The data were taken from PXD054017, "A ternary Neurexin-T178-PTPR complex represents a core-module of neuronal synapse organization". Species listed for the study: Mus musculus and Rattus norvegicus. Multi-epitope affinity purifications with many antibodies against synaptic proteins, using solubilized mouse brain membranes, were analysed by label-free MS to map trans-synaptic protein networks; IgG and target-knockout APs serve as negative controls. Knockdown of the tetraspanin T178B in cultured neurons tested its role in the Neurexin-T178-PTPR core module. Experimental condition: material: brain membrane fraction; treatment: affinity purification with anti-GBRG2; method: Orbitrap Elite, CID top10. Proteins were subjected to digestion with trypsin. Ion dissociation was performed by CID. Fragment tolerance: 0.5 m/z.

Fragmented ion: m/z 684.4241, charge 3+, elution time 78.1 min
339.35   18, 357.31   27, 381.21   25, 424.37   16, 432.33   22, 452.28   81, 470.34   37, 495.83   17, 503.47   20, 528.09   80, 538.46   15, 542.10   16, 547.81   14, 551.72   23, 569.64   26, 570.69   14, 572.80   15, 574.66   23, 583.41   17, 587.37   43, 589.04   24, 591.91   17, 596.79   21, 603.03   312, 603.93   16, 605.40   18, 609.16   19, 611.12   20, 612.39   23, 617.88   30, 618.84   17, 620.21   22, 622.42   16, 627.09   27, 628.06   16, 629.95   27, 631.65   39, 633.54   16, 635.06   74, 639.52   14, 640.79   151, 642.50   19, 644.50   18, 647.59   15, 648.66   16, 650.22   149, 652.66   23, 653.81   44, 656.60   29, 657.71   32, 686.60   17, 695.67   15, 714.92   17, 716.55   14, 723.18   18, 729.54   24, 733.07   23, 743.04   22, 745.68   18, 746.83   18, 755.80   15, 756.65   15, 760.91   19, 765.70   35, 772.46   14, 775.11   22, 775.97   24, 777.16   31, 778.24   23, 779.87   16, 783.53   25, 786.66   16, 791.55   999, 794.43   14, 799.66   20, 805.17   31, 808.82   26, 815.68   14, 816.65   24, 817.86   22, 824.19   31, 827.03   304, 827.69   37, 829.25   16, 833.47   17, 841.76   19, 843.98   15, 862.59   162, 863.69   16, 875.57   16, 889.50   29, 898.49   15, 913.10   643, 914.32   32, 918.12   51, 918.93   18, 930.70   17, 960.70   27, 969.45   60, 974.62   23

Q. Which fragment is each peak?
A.
587.37 → y5
799.66 → y7 +LV
635.06 → y11^2
743.04 → y13^2 +SE
791.55 → y14^2 +P
528.09 → y14^3
827.03 → y15^2 +A
862.59 → y16^2 +A
913.10 → y17^2 +T
470.34 → b5
783.53 → b8 +PSE
640.79 → y18-H2O^3
452.28 → b5-H2O

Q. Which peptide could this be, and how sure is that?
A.
#1 LLTAAPSELRLSLVSLLVR - 99%

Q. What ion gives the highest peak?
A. That's y14^2 at m/z 791.55, in other words the last 14 residues (PSELRLSLVSLLVR), charge 2+.

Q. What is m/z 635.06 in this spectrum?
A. It is y11^2 at m/z 635.06: the last 11 residues (LRLSLVSLLVR), charge 2+.